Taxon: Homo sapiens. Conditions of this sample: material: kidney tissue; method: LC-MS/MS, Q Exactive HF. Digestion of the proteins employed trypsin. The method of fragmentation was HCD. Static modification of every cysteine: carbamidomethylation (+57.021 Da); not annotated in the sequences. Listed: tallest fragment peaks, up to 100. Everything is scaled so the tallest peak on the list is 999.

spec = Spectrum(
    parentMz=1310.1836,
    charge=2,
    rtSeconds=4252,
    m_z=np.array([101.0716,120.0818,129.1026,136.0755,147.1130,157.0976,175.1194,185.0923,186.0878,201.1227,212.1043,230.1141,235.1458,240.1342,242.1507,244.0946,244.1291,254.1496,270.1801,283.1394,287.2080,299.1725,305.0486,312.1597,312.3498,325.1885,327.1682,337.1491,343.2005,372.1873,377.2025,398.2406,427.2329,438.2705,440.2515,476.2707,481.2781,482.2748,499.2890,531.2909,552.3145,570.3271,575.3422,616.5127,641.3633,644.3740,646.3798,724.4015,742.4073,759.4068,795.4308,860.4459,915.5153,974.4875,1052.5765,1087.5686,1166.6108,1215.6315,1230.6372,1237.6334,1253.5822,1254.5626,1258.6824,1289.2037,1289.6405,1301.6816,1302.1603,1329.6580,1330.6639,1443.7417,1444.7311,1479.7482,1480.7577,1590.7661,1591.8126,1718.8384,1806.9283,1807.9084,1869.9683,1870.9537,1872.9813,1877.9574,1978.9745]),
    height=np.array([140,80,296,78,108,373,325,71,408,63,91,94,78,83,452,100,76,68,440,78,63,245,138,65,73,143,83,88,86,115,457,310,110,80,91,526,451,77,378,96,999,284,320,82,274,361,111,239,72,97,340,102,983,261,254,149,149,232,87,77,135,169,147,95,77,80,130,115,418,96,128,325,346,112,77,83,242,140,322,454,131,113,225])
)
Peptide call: [Carbamyl]-LLQTAATAAQQGGQANHPTAAVVTEK [99%]
Modifications: carbamylation on the N-terminus
Calculated mass: 2618.3412 Da
Protein: Signal transducer and activator of transcription 3 (STAT3, P40763)
Location: 115-140
Neutral mass: 2618.353 Da
Marked peaks: imm. Q (101.0716), a1 (129.1026), y1 (147.1130), b1 (157.0976), int(QG) (186.0878), int(VT) (201.1227), int(QT-H2O) (212.1043), int(QT) (230.1141), int(LQ) (242.1507), int(TAA) (244.1291), b2 (270.1801), int(LQT-H2O) (325.1885), int(LQT) (343.2005), int(QTAA) (372.1873), y3 (377.2025), b3 (398.2406), int(PTAAV) (440.2515), y4 (476.2707), b4-H2O (481.2781), b4 (499.2890), b5-H2O (552.3145), b5 (570.3271), y5 (575.3422), b6 (641.3633), y6 (646.3798), b7-H2O (724.4015), b7 (742.4073), b8-H2O (795.4308), y9 (915.5153), y10 (1052.5765), y11 (1166.6108), y12 (1237.6334), parent-NH3 2+ (1301.6816), y15 (1479.7482), y15 iso1 (1480.7577), y16-NH3 (1590.7661), y17-NH3 (1718.8384), y18 (1806.9283), y19 (1877.9574), y20 (1978.9745)